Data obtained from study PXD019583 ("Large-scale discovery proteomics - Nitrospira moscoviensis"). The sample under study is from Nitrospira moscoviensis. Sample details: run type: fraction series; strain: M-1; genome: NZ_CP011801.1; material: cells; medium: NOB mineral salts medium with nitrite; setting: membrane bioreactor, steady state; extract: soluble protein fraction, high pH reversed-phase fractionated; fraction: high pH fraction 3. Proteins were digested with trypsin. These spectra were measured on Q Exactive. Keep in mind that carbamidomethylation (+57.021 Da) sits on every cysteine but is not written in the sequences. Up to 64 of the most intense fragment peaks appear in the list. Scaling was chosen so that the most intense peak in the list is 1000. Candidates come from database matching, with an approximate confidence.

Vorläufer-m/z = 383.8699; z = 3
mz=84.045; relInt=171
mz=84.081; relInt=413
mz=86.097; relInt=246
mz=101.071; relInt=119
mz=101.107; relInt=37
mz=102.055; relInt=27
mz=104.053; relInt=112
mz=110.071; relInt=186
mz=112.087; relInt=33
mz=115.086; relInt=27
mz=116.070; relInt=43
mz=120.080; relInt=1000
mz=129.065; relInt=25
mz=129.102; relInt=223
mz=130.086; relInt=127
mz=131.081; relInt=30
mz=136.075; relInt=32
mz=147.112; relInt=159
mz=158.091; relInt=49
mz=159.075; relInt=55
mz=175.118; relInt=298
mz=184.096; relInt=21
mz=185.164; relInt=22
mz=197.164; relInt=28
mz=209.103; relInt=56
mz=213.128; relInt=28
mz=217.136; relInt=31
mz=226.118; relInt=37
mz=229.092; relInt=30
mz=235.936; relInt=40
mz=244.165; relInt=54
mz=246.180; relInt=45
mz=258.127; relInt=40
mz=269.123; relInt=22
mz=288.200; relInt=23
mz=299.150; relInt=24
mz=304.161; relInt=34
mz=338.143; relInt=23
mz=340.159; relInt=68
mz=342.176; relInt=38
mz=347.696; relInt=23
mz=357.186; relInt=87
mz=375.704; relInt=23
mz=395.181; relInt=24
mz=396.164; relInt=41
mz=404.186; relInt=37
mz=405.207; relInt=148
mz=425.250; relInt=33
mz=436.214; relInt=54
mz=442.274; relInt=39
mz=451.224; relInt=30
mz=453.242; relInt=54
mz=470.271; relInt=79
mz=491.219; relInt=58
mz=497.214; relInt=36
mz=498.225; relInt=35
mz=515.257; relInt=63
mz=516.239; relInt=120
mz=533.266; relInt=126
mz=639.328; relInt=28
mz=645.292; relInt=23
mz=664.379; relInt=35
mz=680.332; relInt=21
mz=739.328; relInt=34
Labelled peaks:
m/z 175.118: y1
m/z 304.161: y2
m/z 405.207: y3
m/z 533.266: y4
m/z 680.332: y5
m/z 357.186: b3
m/z 470.271: b4
m/z 158.091: y1-NH3
m/z 515.257: y4-H2O
m/z 516.239: y4-NH3
m/z 226.118: b2-NH3
m/z 340.159: b3-NH3
m/z 453.242: b4-NH3
m/z 101.107: a1
m/z 442.274: a4
m/z 229.092: internal-NN
m/z 342.176: internal-NNI
m/z 84.045: E-H2O immonium
m/z 84.081: K-NH3 immonium
m/z 86.097: L/I immonium
m/z 101.071: Q immonium
m/z 102.055: E immonium
m/z 112.087: R-NH3 immonium
m/z 120.080: F immonium
Assignment: KNNIFQTER
P(correct): 0.99
Modified residues: none
Calculated monoisotopic mass: 1148.5938 Da
Precursor mass error: -5.2 ppm
Share of listed intensity explained: 63%
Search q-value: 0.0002
Taxon: Nitrospira moscoviensis
Observed mass: 1148.588 Da
Order taken from the database: K1-N3